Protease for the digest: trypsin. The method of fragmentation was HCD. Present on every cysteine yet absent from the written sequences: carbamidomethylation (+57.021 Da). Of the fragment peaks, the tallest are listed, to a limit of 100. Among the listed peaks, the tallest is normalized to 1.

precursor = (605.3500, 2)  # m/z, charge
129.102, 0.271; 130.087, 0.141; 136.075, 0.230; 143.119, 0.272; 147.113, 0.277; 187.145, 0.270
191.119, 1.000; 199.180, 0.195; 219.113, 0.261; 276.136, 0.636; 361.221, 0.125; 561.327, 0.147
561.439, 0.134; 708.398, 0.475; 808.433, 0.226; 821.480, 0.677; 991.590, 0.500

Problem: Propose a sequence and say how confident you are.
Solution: AFGILFSDIVK
Confidence: near certain
Next best: none close

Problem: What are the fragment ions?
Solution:
y1-H2O: 129.102
y1-NH3: 130.087
y1: 147.113
a2: 191.119
b2: 219.113
b3: 276.136
y5: 561.327
y6: 708.398
y7: 821.480
y9: 991.590